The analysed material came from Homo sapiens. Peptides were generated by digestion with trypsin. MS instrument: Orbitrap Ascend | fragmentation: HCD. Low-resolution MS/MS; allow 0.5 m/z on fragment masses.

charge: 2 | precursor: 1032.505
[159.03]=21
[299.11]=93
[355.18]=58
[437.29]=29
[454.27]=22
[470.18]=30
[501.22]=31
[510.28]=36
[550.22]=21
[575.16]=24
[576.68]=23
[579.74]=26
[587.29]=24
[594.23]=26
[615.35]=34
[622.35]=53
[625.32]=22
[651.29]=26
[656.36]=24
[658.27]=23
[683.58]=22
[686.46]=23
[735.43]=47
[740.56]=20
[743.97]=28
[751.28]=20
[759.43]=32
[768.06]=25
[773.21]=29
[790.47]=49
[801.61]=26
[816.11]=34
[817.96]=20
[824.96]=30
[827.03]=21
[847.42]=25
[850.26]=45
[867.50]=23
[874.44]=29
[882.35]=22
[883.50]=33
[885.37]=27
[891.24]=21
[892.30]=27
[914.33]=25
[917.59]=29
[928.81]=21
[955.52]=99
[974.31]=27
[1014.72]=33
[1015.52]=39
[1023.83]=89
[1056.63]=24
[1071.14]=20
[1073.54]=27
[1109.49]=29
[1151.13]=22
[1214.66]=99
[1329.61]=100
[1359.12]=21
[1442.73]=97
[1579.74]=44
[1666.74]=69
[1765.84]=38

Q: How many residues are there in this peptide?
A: 19 residues.

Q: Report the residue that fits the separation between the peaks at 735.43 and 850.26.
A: Gap: 114.83 | Match: aspartate (D) | Residue mass: 115.03

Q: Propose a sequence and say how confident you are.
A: NALVSHLDGTTPVC[+57.0215]EDIGR[+10.0083] (confidence 0.99)

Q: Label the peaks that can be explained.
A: 299.11: b3, 355.18: y3, 454.27: b9^2+, 470.18: y4, 579.74: y10^2+, 622.35: b6, 656.36: y12-18^2+, 735.43: b7, 759.43: y6, 790.47: y14^2+, 824.96: y15-18^2+, 850.26: b8, 874.44: y16-18^2+, 883.50: y16^2+, 955.52: y8, 1023.83: precursor-18^2+, 1056.63: y9, 1109.49: b11, 1214.66: y11, 1329.61: y12, 1442.73: y13, 1579.74: y14, 1666.74: y15, 1765.84: y16